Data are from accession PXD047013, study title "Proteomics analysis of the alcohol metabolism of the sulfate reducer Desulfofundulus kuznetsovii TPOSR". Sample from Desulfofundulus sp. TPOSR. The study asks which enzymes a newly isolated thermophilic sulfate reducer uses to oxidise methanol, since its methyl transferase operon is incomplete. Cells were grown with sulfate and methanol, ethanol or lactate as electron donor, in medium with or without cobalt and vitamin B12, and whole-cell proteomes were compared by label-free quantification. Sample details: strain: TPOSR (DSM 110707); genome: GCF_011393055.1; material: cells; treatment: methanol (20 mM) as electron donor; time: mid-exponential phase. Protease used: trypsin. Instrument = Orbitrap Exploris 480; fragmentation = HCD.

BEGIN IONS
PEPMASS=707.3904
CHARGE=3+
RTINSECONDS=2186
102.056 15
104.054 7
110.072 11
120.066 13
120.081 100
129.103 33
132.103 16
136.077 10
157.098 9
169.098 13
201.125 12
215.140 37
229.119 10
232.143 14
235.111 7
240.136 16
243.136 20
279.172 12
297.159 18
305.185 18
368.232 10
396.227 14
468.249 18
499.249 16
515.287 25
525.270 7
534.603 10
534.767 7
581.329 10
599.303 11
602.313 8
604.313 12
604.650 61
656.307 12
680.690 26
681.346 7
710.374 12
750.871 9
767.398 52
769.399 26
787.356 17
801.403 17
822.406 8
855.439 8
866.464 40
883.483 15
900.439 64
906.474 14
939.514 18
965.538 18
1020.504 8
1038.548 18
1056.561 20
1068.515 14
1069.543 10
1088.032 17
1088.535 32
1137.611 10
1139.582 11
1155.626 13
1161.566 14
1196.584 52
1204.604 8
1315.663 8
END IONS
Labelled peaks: y3 +TGK (305.185); y4 +Y (468.249); y5 +I (581.329); y6 +E (710.374); y7 +G (767.398); y8 +V (866.464); y9 +V (965.538); y17(2+) (939.514); b2 +EI (243.136); b5 +IEN (599.303); b9 (1056.561); b10 +V (1155.626); y1-H2O (129.103); b9-H2O (1038.548); b10-H2O (1137.611); a1 (102.056); a2 (215.140); Imm-Y (136.077)
Potential peptides:
* EIIENITKDVVVGEIYTGK, almost certain
PTMs: none; Precursor error: +3.8 ppm; Explained intensity: 31%; Protein: Polyribonucleotide nucleotidyltransferase (pnp, A0A1M6B5I4); Termini: one end was not made by the enzyme